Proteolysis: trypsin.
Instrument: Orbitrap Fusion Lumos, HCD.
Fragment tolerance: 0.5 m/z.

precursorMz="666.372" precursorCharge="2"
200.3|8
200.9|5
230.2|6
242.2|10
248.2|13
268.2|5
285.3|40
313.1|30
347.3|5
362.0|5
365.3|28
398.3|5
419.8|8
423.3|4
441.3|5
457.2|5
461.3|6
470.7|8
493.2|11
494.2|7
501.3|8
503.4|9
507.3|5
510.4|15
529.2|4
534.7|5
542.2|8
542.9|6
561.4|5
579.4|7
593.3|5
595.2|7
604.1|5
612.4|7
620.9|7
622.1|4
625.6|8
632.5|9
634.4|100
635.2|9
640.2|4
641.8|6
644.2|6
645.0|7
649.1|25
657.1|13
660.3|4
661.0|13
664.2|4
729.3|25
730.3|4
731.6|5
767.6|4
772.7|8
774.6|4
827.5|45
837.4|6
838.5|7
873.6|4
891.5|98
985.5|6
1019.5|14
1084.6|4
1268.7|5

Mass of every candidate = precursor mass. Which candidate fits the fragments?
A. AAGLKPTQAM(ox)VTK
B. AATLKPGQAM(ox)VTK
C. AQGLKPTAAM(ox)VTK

Option A, AAGLKPTQAM(ox)VTK. Ion matches (b and y): 18 for A, 12 for B and 13 for C.

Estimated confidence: almost certain, 99%
Fragment matches: y8 (891.5) | a4 (285.3) | b4 (313.1) | y9++ or a6 (510.4) | y9 (1019.5) | precursor-H2O++ (657.1) | y2 (248.2) | b10++ (493.2) | b9++ (419.8) | b3 (200.3) | b9 (838.5) | b10 (985.5) | y2-H2O (230.2) | b5 (441.3) | b8 (767.6) | b11 (1084.6) | b5-H2O (423.3)